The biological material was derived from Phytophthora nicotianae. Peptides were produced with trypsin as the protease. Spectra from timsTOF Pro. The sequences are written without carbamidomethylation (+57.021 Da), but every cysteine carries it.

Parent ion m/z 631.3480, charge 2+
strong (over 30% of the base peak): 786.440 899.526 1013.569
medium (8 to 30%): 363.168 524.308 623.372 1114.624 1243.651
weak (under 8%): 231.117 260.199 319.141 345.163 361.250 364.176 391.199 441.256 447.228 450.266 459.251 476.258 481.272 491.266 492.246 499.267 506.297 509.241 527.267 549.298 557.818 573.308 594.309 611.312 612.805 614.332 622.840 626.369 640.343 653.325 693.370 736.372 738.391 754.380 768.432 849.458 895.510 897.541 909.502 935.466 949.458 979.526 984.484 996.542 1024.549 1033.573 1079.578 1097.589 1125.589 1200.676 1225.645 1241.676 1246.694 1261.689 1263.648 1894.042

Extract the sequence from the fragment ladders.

Precursor neutral mass is 1260.681 Da (m/z 631.3480, charge state 2+).

y series | from C-terminus | start H2O + H+ (19.018):
y2 260.199: +241.181 = possibly K + L/I
y3 361.250: +101.051 = T
y4 524.308: +163.058 = Y
y5 623.372: +99.064 = V
y6 786.440: +163.068 = Y
y7 899.526: +113.086 = L/I
y8 1013.569: +114.043 = N
y9 1114.624: +101.055 = T
MH+ exceeds the last y ion by 147.06, corresponding to F

b-ion series, N-terminus onward, starting at 1.007 (a proton):
b? 363.168: +362.161 = a gap, not read here
b? 476.258: +113.090 = L/I
b? 738.391: +262.133 = possibly V + Y

Result: FTNLYVYT[241.181 Da], incomplete where a mass is shown. L is written for L/I.

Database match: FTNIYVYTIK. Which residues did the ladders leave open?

241.181: IK, 241.179 by calculation
Calculated mass 1260.675 Da; observed 1260.681 Da.

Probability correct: 0.99
Ions assigned: y6 (786.440); y8 (1013.569); y7 (899.526); y5 (623.372); y4 (524.308); y9 (1114.624); b3 (363.168); y3 (361.250); y8-NH3 (996.542); b4 (476.258); p (1261.689); b6 (738.391); y9-NH3 (1097.589); p-NH3++ (622.840); y9++ (557.818); y9-NH3++ (549.298); y6-H2O (768.432); y7++ (450.266); internal-NIY (391.199); y4-H2O (506.297); internal-TNIY (492.246); b2-H2O (231.117); y2 (260.199); b8-H2O (984.484); y7-H2O++ (441.256)